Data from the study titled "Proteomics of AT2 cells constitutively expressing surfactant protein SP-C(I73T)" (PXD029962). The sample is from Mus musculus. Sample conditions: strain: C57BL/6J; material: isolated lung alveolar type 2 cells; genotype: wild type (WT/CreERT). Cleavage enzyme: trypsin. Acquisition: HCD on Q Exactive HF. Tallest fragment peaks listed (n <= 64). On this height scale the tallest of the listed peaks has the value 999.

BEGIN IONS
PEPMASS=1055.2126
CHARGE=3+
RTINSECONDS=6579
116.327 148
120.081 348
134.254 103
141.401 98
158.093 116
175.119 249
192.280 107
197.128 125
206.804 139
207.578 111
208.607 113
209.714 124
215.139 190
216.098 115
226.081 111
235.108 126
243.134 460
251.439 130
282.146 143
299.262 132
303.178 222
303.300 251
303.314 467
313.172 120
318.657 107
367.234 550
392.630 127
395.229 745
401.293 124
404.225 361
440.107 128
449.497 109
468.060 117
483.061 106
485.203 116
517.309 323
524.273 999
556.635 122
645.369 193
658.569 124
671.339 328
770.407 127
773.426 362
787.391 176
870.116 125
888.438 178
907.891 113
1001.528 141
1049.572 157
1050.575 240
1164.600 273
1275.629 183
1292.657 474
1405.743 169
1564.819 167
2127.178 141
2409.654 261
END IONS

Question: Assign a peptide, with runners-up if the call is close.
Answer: [Gln->pyro-Glu]-QGLLEFVDITATNNTSAIQDYLQQLTGAR
Confidence in the match: 0.90
Could also be: n/a

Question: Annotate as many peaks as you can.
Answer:
mz,ion
120.081,immonium F
158.093,y1-NH3
175.119,y1
197.128,internal IT-H2O
215.139,internal IT
216.098,internal TN
243.134,internal LE
282.146,b3
303.178,y3
367.234,a4
395.229,b4
404.225,y4
517.309,y5
524.273,b5
645.369,y6
671.339,b6
770.407,b7
773.426,y7
1049.572,y9
1164.600,y10
1275.629,y11-NH3
1292.657,y11
1405.743,y12

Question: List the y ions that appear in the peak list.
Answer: y1, y3, y4, y5, y6, y7, y9, y10, y11 and y12.